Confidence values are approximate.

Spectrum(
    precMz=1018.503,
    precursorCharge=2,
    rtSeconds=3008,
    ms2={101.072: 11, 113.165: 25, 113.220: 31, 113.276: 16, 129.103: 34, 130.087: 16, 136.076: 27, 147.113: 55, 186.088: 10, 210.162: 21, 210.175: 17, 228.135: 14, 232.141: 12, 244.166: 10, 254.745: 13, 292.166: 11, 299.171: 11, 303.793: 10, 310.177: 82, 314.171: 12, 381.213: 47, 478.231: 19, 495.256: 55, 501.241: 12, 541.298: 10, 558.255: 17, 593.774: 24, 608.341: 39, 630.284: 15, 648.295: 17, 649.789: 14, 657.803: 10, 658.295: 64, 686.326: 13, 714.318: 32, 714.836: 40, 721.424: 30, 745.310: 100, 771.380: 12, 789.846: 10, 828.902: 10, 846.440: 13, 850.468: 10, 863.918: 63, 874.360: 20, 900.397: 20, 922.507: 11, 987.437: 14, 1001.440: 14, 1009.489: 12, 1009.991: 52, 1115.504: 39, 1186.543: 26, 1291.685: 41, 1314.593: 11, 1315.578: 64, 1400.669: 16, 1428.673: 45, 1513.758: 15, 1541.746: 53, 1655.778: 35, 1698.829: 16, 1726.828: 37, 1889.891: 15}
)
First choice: SQEREN[+0.9840]ELQAELLNAYK (confidence 99%)
Modifications: deamidation on N6
Elemental formula: C86H138N24O33
Monoisotopic mass: 2034.9858 Da
Share of listed intensity explained: 81%
Backbone bonds with an ion: 14 of 16
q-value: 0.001
Protein: Major antigen-like (LOC116302485, A0A6P8ILG1)
Residues: 2551-2567
Precursor neutral mass: 2034.991 Da
Interpreted peaks: 101.07 -> imm(Q) | 129.10 -> y1-H2O+ | 130.09 -> y1-NH3+ | 136.08 -> imm(Y) | 147.11 -> y1+ | 186.09 -> internal NA | 228.14 -> internal LN | 292.17 -> y2-H2O+ | 299.17 -> internal LNA | 310.18 -> y2+ | 314.17 -> internal AEL | 381.21 -> y3+ | 478.23 -> y4-NH3+ | 495.26 -> y4+ | 501.24 -> b4+ | 558.26 -> b9++ | 593.77 -> b10++ | 608.34 -> y5+ | 630.28 -> b5+ | 649.79 -> b11-NH3++ | 658.30 -> b11++ | 714.84 -> b12++ | 721.42 -> y6+ | 745.31 -> b6+ | 771.38 -> b13++ | 846.44 -> y14++ | 850.47 -> y7+ | 863.92 -> b15++ | 874.36 -> b7+ | 987.44 -> b8+ | 1009.49 -> precursor-H2O++ | 1009.99 -> precursor-NH3++ | 1115.50 -> b9+ | 1186.54 -> b10+ | 1291.69 -> y11+ | 1315.58 -> b11+ | 1400.67 -> a12+ | 1428.67 -> b12+ | 1513.76 -> a13+ | 1541.75 -> b13+ | 1655.78 -> b14+ | 1698.83 -> a15+ | 1726.83 -> b15+ | 1889.89 -> b16+

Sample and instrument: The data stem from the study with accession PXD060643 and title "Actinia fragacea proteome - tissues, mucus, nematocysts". Organism(s): Actinia fragacea. Digest: trypsin. Fragmentation: HCD; instrument: Q Exactive HF.